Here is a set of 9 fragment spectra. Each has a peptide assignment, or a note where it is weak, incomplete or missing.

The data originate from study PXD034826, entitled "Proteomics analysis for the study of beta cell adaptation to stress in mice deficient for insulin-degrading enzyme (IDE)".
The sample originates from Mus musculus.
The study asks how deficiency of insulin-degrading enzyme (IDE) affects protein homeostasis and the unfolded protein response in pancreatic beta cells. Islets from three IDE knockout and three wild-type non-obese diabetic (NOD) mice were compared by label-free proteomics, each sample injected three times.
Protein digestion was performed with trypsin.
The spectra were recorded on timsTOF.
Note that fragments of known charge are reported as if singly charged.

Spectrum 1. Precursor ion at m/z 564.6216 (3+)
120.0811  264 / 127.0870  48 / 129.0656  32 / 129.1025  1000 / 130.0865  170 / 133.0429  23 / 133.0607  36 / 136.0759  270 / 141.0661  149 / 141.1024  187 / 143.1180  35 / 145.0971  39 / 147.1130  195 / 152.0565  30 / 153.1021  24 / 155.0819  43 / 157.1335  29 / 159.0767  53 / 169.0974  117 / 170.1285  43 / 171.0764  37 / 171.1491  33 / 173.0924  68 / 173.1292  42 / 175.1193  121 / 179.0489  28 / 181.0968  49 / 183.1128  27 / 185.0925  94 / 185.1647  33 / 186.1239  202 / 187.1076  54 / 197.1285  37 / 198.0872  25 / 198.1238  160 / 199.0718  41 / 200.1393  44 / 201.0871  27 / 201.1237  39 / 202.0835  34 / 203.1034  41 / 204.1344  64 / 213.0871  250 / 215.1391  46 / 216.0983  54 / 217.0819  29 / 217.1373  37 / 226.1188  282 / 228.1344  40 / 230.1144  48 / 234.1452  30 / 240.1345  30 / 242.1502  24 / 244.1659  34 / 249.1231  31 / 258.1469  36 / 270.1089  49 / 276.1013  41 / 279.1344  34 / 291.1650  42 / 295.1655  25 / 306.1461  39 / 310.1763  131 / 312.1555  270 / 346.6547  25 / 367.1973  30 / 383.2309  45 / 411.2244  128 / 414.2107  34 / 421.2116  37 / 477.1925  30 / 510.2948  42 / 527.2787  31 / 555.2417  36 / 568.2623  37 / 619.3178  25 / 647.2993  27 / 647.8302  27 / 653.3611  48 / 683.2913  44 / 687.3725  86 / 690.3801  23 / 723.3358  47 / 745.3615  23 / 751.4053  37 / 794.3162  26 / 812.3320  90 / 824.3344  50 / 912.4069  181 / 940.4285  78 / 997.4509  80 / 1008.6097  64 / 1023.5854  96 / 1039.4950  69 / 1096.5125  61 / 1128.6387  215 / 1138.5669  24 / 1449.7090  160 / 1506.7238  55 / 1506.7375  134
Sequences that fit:
- [Carbamidomethyl]-GKPDVVVKEDEEYK, probability 0.45
- GKPD[Carbamidomethyl]VVVKEDEEYK, probability 0.25
Identified fragments for the first candidate: 129.1025 is y1-H2O+ | 130.0865 is y1-NH3+ | 136.0759 is Imm-Y | 147.1130 is y1+ | 226.1188 is b2-NH3+ | 310.1763 is y2+ | 312.1555 is int PDV | 411.2244 is int PDVV | 421.2116 is y3-H2O+ | 510.2948 is int PDVVV | 568.2623 is y4+ | 619.3178 is y10++ | 653.3611 is b6+ | 683.2913 is y5+ | 794.3162 is y6-H2O+ | 812.3320 is y6+ | 940.4285 is y7+ | 1039.4950 is y8+ | 1138.5669 is y9+ | 1449.7090 is y12+

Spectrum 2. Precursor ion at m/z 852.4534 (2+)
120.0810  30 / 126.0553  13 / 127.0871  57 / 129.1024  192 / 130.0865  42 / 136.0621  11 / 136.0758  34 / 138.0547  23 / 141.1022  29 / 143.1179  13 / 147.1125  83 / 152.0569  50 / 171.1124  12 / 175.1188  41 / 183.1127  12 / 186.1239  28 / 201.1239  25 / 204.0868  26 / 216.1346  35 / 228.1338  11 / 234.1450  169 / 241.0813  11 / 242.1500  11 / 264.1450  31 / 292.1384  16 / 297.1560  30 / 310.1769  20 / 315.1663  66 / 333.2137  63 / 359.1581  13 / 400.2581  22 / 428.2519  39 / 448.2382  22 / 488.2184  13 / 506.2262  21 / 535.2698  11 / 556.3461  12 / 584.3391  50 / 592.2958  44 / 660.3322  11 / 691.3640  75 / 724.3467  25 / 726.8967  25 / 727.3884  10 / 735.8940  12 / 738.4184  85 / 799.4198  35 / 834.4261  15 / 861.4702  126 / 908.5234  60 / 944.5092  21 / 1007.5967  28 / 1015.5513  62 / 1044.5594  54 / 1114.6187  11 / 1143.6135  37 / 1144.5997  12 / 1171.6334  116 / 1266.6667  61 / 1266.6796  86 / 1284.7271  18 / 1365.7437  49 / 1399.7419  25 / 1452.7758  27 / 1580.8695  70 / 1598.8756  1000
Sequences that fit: none found

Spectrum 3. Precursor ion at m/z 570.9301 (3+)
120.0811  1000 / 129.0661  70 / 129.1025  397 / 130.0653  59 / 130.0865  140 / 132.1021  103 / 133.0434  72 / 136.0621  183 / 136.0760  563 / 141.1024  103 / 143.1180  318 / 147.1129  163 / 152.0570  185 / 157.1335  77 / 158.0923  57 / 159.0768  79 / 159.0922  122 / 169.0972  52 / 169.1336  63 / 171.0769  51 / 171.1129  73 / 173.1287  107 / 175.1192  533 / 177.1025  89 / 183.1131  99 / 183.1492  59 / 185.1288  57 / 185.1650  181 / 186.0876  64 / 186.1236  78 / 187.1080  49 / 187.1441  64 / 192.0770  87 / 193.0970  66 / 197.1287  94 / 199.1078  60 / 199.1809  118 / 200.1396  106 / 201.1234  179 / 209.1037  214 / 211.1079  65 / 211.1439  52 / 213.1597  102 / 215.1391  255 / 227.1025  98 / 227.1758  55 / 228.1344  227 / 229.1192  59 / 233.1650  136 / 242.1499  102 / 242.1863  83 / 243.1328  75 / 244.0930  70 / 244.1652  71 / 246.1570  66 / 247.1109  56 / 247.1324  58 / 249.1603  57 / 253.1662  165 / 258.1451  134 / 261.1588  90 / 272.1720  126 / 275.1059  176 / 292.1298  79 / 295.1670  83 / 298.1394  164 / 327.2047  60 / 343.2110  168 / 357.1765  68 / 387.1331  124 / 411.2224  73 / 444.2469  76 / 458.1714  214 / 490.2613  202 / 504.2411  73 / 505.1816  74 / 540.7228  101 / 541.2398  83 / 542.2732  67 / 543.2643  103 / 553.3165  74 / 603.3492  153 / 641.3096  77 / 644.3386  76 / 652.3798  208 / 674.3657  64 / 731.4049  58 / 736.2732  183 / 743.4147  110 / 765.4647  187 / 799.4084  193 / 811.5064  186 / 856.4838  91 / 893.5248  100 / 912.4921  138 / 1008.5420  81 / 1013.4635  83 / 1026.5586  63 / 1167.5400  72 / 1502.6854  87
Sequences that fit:
- AHFNLDESGVLSLDR with a calcium ion in place of two protons (+37.947 Da); the site is not settled, probability 0.40
Identified fragments: 120.0811 is Imm-F | 158.0923 is y1-NH3+ | 175.1192 is y1+ | 209.1037 is b2+ | 490.2613 is y4+ | 505.1816 is b9++ | 603.3492 is y5+ | 1013.4635 is y9+ | 1502.6854 is y13+

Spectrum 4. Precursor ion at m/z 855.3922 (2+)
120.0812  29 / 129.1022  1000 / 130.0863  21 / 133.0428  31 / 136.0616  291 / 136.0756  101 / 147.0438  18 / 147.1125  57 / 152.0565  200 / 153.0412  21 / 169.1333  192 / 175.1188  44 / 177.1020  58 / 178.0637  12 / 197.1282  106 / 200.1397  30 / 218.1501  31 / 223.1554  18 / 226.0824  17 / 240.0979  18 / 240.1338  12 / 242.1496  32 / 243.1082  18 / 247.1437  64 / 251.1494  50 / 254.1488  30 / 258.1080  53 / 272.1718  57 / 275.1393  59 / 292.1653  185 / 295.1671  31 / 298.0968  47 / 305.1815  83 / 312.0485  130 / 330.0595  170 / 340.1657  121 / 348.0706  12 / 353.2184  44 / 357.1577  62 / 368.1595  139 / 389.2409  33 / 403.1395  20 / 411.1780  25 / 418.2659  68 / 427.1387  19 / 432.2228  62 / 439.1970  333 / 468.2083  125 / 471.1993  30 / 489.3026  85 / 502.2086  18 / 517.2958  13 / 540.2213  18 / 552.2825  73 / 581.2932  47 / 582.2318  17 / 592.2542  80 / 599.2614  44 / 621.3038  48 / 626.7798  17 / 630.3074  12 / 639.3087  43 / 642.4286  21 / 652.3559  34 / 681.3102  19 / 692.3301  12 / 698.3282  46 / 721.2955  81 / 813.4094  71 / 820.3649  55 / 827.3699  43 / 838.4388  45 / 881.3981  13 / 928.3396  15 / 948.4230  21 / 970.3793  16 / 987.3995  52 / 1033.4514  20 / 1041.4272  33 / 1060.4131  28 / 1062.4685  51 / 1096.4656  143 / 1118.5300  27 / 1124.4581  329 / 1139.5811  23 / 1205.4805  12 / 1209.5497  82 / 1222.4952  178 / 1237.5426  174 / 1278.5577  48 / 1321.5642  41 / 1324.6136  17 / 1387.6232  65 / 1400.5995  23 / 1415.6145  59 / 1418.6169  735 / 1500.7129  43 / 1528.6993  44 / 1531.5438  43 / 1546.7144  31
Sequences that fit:
- YKPVC[Carbamidomethyl]NQVEC[Carbamidomethyl]HLY, probability 0.99
Modified residues: carbamidomethylation on C5 and carbamidomethylation on C10
Cleavages seen: 12 of 12
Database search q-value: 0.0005
Order not fixed by the main ion series: none
Identified fragments: 133.0428 is Imm-C(cam) | 136.0756 is Imm-Y | 275.1393 is b2-NH3+ | 292.1653 is b2+ | 295.1671 is y2+ | 357.1577 is int PVC[Carbamidomethyl] | 403.1395 is int C[Carbamidomethyl]NQ | 411.1780 is int C[Carbamidomethyl]HL | 427.1387 is int EC[Carbamidomethyl]H | 432.2228 is y3+ | 471.1993 is int PVC[Carbamidomethyl]N | 502.2086 is int VC[Carbamidomethyl]NQ | 540.2213 is int EC[Carbamidomethyl]HL | 592.2542 is y4+ | 599.2614 is int PVC[Carbamidomethyl]NQ | 630.3074 is b5-H2O+ | 698.3282 is int PVC[Carbamidomethyl]NQV | 721.2955 is y5+ | 820.3649 is y6+ | 948.4230 is y7+ | 1062.4685 is y8+ | 1118.5300 is b9+ | 1205.4805 is y9-NH3+ | 1222.4952 is y9+ | 1278.5577 is b10+ | 1321.5642 is y10+ | 1387.6232 is a11+ | 1400.5995 is y11-H2O+ | 1415.6145 is b11+ | 1418.6169 is y11+ | 1500.7129 is a12+ | 1528.6993 is b12+ | 1546.7144 is y12+

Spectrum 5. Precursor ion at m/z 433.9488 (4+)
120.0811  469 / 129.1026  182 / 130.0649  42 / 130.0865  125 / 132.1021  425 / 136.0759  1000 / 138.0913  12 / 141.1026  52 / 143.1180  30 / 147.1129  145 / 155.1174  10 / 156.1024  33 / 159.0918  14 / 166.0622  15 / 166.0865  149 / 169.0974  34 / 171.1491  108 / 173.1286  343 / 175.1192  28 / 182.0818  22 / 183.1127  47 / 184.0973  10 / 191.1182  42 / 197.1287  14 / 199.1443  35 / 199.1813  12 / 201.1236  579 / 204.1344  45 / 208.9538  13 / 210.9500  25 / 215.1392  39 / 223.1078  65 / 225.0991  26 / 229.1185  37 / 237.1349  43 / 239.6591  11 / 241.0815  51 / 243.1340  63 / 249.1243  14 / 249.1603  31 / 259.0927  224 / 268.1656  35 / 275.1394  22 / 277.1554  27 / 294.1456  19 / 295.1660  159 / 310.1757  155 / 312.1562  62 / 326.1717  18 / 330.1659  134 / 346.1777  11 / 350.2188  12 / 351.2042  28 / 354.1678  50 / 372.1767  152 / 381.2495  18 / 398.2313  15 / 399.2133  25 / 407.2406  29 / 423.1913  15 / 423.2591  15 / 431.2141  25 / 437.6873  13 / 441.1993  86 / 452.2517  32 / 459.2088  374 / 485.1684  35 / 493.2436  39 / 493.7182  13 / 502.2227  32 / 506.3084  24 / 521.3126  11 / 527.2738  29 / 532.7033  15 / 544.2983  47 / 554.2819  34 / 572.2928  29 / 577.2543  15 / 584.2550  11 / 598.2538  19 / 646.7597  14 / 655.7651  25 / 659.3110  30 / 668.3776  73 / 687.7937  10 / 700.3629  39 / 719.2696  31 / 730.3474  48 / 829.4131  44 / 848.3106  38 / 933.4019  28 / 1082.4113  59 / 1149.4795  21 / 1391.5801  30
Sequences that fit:
- DLISHDELFSDIYK plus a calcium ion in place of two protons (+37.947 Da), site not determined, probability 0.75
Identified fragments: 120.0811 is Imm-F | 129.1026 is y1-H2O+ | 130.0865 is y1-NH3+ | 136.0759 is Imm-Y | 147.1129 is y1+ | 201.1236 is a2+ | 229.1185 is b2+ | 310.1757 is y2+ | 423.2591 is y3+ | 502.2227 is y12+++ | 584.2550 is y9++ | 598.2538 is b10++ | 646.7597 is b11-H2O++ | 655.7651 is b11++ | 719.2696 is b6+ | 848.3106 is b7+ | 1149.4795 is y9-H2O+ | 1391.5801 is y11+

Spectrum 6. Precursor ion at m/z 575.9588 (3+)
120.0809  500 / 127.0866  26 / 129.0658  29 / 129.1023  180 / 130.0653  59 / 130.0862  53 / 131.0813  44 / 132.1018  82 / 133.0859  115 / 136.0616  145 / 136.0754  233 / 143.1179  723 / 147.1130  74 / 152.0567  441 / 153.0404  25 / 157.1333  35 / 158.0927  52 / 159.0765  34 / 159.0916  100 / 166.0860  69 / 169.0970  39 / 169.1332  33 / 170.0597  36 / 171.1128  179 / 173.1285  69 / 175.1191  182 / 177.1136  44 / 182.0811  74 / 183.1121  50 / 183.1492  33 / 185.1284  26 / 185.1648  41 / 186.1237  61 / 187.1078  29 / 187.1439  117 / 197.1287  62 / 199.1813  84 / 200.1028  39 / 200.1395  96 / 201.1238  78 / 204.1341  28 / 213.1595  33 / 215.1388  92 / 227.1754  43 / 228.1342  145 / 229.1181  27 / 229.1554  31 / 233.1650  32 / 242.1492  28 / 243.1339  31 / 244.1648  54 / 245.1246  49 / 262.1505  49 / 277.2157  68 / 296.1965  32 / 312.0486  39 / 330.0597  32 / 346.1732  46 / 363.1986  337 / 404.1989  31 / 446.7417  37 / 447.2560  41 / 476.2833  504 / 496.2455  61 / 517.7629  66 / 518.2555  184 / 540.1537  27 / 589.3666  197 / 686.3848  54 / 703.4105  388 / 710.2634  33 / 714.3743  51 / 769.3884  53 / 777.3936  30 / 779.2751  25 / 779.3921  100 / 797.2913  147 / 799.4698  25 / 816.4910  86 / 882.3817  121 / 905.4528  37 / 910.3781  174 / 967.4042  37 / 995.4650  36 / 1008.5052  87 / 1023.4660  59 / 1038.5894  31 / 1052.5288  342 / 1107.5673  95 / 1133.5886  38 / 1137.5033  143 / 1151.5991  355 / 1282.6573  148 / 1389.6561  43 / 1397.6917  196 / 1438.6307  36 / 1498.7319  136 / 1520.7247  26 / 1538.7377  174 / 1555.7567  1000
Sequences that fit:
- GLGTDEDSILNLLTSR and a sodium ion in place of a proton (+21.982 Da), position not fixed by the fragments, probability 0.90
Identified fragments: 131.0813 is int GT-CO | 143.1179 is a2+ | 158.0927 is y1-NH3+ | 159.0765 is int GT | 171.1128 is b2+ | 173.1285 is int SI-CO | 175.1191 is y1+ | 183.1121 is int SI-H2O | 187.1439 is int LT-CO | 197.1287 is int LT-H2O | 199.1813 is int IL-CO | 200.1395 is a3+ | 201.1238 is int SI | 215.1388 is int LT | 227.1754 is int IL | 228.1342 is b3+ | 245.1246 is y2-NH3+ | 262.1505 is y2+ | 346.1732 is y3-NH3+ | 363.1986 is y3+ | 476.2833 is y4+ | 589.3666 is y5+ | 686.3848 is y6-NH3+ | 703.4105 is y6+ | 710.2634 is b7+ | 779.2751 is b8-H2O+ | 797.2913 is b8+ | 799.4698 is y7-NH3+ | 816.4910 is y7+ | 882.3817 is a9+ | 910.3781 is b9+ | 995.4650 is a10+ | 1023.4660 is b10+ | 1137.5033 is b11+ | 1282.6573 is y11+ | 1397.6917 is y12+ | 1498.7319 is y13+ | 1538.7377 is y14-NH3+ | 1555.7567 is y14+

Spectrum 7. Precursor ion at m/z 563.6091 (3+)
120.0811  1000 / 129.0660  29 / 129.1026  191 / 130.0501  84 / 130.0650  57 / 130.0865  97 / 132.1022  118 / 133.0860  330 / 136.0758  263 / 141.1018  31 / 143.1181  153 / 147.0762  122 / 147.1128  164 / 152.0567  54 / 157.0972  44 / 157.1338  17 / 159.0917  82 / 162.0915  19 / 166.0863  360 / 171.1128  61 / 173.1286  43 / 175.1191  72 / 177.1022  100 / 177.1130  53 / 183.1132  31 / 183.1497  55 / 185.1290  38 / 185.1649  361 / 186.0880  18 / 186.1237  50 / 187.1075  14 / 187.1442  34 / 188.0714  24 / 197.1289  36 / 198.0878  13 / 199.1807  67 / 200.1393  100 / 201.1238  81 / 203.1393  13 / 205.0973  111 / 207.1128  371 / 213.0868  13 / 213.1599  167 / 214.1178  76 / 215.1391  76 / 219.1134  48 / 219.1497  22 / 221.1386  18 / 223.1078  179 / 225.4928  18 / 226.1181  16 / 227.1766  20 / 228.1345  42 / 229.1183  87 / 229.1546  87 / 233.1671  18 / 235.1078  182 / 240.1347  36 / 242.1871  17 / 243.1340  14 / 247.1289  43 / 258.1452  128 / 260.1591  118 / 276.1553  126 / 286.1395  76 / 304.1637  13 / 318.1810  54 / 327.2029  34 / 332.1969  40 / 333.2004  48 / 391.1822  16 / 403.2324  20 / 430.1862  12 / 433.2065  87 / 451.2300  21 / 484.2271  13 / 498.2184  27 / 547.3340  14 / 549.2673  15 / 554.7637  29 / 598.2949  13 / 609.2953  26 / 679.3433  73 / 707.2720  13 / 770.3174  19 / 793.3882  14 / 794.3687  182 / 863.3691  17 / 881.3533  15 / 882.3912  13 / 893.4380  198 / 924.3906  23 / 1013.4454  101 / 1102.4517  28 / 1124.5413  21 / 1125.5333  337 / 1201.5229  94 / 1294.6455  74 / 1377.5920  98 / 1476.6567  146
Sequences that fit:
- VLVGANFEEVAFDEK with a sodium ion in place of a proton (+21.982 Da); the site is not settled, probability 0.75
Identified fragments: 120.0811 is Imm-F | 129.1026 is y1-H2O+ | 130.0865 is y1-NH3+ | 147.1128 is y1+ | 185.1649 is a2+ | 213.1599 is b2+ | 228.1345 is int VGA | 258.1452 is y2-H2O+ | 276.1553 is y2+ | 318.1810 is int VAF | 391.1822 is y3+ | 433.2065 is int VAFD | 1377.5920 is y12+ | 1476.6567 is y13+

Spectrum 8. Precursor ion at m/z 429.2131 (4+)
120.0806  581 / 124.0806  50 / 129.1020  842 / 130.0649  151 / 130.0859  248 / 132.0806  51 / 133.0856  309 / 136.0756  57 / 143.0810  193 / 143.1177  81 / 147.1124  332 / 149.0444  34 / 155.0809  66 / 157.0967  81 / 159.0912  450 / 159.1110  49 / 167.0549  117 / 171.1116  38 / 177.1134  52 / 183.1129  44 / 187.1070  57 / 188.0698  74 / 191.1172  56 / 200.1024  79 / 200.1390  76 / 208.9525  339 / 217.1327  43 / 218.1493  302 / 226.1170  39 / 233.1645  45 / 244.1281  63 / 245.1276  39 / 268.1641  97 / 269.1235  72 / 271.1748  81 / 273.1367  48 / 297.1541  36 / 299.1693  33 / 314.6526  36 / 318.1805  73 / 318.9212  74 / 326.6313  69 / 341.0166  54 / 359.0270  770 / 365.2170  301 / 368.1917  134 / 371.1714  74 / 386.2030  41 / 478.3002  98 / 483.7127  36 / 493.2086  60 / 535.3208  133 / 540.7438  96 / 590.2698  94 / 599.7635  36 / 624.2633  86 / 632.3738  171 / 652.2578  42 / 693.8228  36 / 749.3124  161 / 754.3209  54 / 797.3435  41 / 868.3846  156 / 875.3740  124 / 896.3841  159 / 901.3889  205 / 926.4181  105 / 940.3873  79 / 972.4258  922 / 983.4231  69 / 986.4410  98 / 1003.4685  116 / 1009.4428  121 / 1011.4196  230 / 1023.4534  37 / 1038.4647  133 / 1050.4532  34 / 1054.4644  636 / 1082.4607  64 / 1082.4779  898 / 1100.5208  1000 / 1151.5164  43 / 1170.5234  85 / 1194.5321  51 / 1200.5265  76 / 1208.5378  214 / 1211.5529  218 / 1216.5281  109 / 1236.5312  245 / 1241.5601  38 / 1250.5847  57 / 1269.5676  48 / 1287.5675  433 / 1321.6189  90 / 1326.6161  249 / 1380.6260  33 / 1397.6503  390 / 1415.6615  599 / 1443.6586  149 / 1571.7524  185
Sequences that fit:
- AAGVSVEPFWPGLFAK with a calcium ion in place of two protons (+37.947 Da) (unlocalised), probability 0.90
Identified fragments: 120.0806 is Imm-F | 129.1020 is y1-H2O+ | 130.0859 is y1-NH3+ | 143.0810 is b2+ | 147.1124 is y1+ | 159.0912 is Imm-W | 183.1129 is y3++ | 200.1024 is b3+ | 200.1390 is y2-H2O+ | 218.1493 is y2+ | 226.1170 is int GVS-H2O | 244.1281 is int GVS | 268.1641 is y5++ | 271.1748 is a4+ | 299.1693 is b4+ | 318.1805 is int GLF | 365.2170 is y3+ | 368.1917 is b5-H2O+ | 386.2030 is b5+ | 478.3002 is y4+ | 535.3208 is y5+ | 624.2633 is a7+ | 632.3738 is y6+ | 652.2578 is b7+ | 749.3124 is b8+ | 868.3846 is a9+ | 896.3841 is b9+ | 1054.4644 is a10+ | 1082.4607 is b10+ | 1208.5378 is a12+ | 1211.5529 is y10-H2O+ | 1236.5312 is b12+ | 1397.6503 is y12-H2O+ | 1415.6615 is y12+ | 1571.7524 is y14+

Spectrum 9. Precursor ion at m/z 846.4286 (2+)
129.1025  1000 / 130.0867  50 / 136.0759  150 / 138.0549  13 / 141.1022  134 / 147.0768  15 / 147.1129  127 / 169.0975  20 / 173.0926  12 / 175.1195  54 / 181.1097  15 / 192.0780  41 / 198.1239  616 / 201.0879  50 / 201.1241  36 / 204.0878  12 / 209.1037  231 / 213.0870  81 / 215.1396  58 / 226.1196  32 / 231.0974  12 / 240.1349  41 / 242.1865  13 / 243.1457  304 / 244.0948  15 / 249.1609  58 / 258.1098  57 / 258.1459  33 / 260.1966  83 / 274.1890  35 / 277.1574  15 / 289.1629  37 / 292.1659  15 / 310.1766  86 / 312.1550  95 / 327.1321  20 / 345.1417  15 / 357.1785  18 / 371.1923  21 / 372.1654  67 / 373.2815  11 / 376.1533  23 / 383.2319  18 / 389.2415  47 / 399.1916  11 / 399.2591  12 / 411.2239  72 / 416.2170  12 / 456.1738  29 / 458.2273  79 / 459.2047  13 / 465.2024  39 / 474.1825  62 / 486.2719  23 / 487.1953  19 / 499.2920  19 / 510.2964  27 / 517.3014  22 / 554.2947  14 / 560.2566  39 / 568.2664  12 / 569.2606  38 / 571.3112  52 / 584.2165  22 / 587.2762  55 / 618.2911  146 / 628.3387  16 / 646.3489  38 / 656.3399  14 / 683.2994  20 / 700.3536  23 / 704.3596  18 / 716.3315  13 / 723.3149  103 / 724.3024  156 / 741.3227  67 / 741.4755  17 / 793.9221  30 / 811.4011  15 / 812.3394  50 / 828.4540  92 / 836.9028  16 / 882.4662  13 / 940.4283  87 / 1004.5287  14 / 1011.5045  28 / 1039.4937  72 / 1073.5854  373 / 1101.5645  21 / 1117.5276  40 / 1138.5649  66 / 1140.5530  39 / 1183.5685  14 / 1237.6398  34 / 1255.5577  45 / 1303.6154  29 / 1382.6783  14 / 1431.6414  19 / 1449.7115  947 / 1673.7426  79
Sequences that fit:
- [Carbamidomethyl]-GKPDVVVKEDEEYK, probability 0.65
- GK[Carbamidomethyl]PDVVVKEDEEYK, probability 0.05
Identified fragments for the first candidate: 129.1025 is y1-H2O+ | 130.0867 is y1-NH3+ | 136.0759 is Imm-Y | 147.1129 is y1+ | 226.1196 is b2-NH3+ | 243.1457 is b2+ | 292.1659 is y2-H2O+ | 310.1766 is y2+ | 312.1550 is int PDV | 411.2239 is int PDVV | 510.2964 is int PDVVV | 554.2947 is b5+ | 568.2664 is y4+ | 812.3394 is y6+ | 940.4283 is y7+ | 1039.4937 is y8+ | 1138.5649 is y9+ | 1237.6398 is y10+ | 1382.6783 is b12+ | 1449.7115 is y12+